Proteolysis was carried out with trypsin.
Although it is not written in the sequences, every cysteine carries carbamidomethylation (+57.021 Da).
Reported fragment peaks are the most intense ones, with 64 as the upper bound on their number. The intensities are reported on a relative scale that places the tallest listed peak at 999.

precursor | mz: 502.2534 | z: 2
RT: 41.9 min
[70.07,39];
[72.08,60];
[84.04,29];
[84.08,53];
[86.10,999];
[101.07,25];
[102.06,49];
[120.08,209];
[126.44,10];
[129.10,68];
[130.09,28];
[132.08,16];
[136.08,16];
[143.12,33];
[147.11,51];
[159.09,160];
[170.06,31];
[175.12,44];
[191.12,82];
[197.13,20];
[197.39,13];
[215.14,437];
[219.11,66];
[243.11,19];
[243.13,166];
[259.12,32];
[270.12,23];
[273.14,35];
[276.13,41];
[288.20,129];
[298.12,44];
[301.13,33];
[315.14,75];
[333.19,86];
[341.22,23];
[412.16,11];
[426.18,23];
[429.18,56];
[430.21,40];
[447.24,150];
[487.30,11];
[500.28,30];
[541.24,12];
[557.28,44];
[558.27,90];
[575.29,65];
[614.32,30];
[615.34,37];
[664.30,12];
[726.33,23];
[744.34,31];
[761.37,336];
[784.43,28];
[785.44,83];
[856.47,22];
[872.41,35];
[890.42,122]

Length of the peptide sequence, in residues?
The peptide is 7 residues long.

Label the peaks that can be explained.
84.04 imm. E-H2O, 84.08 imm. K-NH3, 86.10 imm. L/I, 101.07 imm. Q, 102.06 imm. E, 129.10 y1-H2O, 130.09 y1-NH3, 147.11 y1, 159.09 imm. W, 215.14 a2, 243.11 int(QN), 243.13 b2, 273.14 int(NW-CO), 301.13 int(NW), 315.14 int(WQ), 333.19 y2, 429.18 int(WQN), 430.21 y3-NH3, 447.24 y3, 557.28 y4-H2O, 558.27 y4-NH3, 575.29 y4, 744.34 y5-NH3, 761.37 y5, 872.41 y6-H2O, 890.42 y6

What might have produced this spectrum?
IEWQNWK (prob. 0.99)

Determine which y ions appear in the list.
y1, y2, y3, y4, y5 and y6.

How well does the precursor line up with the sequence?
With a calculated m/z of 502.2534, the error comes to -0.1 ppm.